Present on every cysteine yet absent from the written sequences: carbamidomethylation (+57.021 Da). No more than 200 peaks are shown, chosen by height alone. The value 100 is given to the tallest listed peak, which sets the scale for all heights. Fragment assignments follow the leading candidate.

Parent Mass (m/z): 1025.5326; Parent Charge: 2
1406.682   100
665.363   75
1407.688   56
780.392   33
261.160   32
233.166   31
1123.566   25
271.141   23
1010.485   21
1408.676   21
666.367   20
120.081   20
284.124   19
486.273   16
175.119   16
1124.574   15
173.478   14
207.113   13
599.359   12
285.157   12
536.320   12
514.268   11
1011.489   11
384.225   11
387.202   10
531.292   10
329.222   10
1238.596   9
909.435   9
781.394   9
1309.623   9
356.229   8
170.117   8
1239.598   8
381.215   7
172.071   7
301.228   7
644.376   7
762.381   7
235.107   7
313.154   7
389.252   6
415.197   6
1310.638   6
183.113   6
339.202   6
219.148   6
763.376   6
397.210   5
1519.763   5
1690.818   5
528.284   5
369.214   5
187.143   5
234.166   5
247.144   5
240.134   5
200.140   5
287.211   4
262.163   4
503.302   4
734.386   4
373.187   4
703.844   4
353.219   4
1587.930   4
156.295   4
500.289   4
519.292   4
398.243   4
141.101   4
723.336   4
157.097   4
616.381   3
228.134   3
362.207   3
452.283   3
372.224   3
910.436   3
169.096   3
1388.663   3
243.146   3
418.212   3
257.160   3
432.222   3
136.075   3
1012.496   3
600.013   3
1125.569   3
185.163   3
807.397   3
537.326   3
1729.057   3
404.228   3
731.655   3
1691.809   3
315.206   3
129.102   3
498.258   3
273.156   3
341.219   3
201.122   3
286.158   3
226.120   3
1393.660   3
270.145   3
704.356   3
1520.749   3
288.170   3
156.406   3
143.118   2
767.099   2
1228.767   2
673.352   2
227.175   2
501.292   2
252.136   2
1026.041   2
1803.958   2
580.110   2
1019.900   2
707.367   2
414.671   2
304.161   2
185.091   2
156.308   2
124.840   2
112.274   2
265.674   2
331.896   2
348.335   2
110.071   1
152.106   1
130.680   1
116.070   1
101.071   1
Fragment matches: y1 +R (175.12); y2 +K(+86.04) (389.25); y3 +F (536.32); y4 +E (665.36); y5 +D (780.39); y6 +E (909.44); y7 +T (1010.49); y8 +I (1123.57); y9 +D (1238.60); y10 +A (1309.62); y11 +P (1406.68); y11^2 (703.84); y12 +L (1519.76); y14 +GN (1690.82); b2 +LF (261.16); b5 +VGN (531.29); b6 +L (644.38); y2-NH3 (372.22); y3-NH3 (519.29); y5-H2O (762.38); y11-H2O (1388.66); b2-H2O (243.15); b5-NH3 (514.27); a2 (233.17); a6 (616.38); internal-VG-CO (129.10); internal-PA-CO (141.10); internal-VG (157.10); internal-PA (169.10); internal-GN (172.07); internal-NL-CO (200.14); internal-FV-CO (219.15); internal-NL (228.13); internal-FV (247.14); internal-VGN (271.14); internal-PAD (284.12); internal-GNL (285.16); internal-FK(+86.04) (362.21); internal-VGNL (384.23); internal-LPAD (397.21); internal-FVGN (418.21); internal-PADIT (498.26); immonium F (120.08); a2 13C (234.17); b2 13C (262.16); internal-GNL 13C (286.16); y3 13C (537.33); y4 13C (666.37); y5 13C (781.39); y6 13C (910.44); y7 13C (1011.49); y7 13C2 (1012.50); y8 13C (1124.57); y8 13C2 (1125.57); y9 13C (1239.60); y10 13C (1310.64); y11 13C (1407.69); y14 13C (1691.81)
Candidate: LFVGNLPADITEDEFK(+86.04)R
Confidence: strong, 90%
Other contenders: none in contention
PTMs: hydroxyisobutyrylation on K16
Calculated mass: 2049.0419 Da
Mass error: +4.3 ppm
Measured neutral mass: 2049.051 Da
Stretches of unproven order: L1-F2, G4-N5

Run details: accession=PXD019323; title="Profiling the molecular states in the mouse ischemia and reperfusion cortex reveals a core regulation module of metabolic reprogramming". The sample comes from Mus musculus. Enzyme used for proteolysis: trypsin. The peptide ions were fragmented by HCD; the mass spectrometer was Q Exactive Plus.